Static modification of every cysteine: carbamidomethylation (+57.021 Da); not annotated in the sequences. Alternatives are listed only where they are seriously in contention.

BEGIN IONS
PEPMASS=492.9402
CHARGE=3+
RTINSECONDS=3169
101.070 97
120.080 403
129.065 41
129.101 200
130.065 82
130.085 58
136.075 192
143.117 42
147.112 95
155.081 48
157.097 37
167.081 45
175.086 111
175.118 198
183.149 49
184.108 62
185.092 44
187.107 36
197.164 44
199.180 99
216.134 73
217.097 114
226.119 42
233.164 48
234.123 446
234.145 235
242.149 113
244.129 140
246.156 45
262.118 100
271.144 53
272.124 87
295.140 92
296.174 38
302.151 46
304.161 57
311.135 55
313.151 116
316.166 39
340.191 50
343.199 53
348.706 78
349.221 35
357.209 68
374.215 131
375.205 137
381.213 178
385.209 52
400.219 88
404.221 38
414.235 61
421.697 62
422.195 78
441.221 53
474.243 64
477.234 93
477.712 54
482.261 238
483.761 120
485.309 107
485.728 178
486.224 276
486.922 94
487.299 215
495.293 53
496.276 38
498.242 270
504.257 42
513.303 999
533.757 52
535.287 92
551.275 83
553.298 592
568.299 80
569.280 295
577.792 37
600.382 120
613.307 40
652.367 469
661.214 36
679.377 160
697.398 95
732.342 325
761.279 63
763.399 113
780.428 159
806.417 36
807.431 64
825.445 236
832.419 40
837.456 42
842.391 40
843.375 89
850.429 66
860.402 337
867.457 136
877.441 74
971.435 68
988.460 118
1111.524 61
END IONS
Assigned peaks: 147.112 (y1+ +K), 234.145 (y2+ +S), 381.213 (y3+ +F), 482.261 (y4+ +T), 553.298 (y5+ +A), 652.367 (y6+ +V), 780.428 (y7+ +Q), 867.457 (y8+ +S), 244.129 (b2+ +KD), 343.199 (b3+ +V), 400.219 (b4+ +G), 513.303 (b5+ +L), 825.445 (b8+ +PSQ), 129.101 (y1-H2O+), 130.085 (y1-NH3+), 535.287 (y5-H2O+), 763.399 (y7-NH3+), 850.429 (y8-NH3+), 474.243 (y9-NH3++), 226.119 (b2-H2O+), 495.293 (b5-H2O+), 496.276 (b5-NH3+), 679.377 (b7-H2O+), 340.191 (b7-H2O++), 807.431 (b8-H2O+), 404.221 (b8-H2O++), 216.134 (a2+), 485.309 (a5+), 157.097 (internal-VG), 167.081 (internal-PS-H2O), 185.092 (internal-PS), 272.124 (internal-DVG), 295.140 (internal-PSQ-H2O), 313.151 (internal-PSQ), 385.209 (internal-DVGL), 101.070 (imm Q), 120.080 (imm F)
Ranked matches:
1) KDVGLPSQVATFSK [confident]
Calculated monoisotopic mass: 1475.7984 Da
Share of listed intensity explained: 48%
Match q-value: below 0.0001
Source protein: Protein NEOXANTHIN-DEFICIENT 1 (KIW84_010045, A0A9D5BB09)
Protein's organism: Pisum sativum
Measured neutral mass: 1475.799 Da
Order not fixed by the main ion series: K1-D2
Likely also present: NFLLQQYAGHER [z=3] - 175.118 (y1+), 262.118 (b2+), 304.161 (y2+), 375.205 (b3+), 441.221 (y3+), 498.242 (y4+), 569.280 (y5+), 732.342 (y6+), 860.402 (y7+), 988.460 (y8+)

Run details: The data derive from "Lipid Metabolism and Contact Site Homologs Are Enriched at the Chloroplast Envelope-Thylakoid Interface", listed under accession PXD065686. Species sampled: Lathyrus oleraceus. Experimental condition: material: chloroplast membrane fraction; extract: sucrose gradient membrane fraction, in-gel tryptic digest. Protease for the digest: trypsin. Which instrument? Orbitrap Eclipse.